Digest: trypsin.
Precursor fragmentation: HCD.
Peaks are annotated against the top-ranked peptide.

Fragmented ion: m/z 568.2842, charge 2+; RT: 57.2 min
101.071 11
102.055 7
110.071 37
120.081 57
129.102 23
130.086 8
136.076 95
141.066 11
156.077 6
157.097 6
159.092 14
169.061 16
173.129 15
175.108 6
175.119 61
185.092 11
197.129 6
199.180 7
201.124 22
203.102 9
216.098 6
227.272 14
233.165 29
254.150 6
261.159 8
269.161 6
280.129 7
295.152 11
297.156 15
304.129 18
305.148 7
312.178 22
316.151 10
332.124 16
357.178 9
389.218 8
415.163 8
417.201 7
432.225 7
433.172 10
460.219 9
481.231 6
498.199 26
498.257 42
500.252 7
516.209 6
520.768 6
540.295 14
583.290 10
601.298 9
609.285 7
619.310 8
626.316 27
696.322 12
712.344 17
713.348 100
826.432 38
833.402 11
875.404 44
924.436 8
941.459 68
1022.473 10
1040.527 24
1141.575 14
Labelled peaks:
y(1) 175.119
y(4) 540.295
y(6) 712.344
y(7) 875.404
y(8) 1022.473
b(2) 261.159
a(2) 233.165
imm. F 120.081
imm. Y 136.076
Candidate: LFYGDFFAR
ID confidence: confident
Modified residues: none; Monoisotopic mass: 1134.5498 Da; Precursor error: +3.5 ppm; Backbone bonds with an ion: 5 of 8; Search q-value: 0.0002; Measured neutral mass: 1134.554 Da; Order taken from the database: G4-D5, F6-A8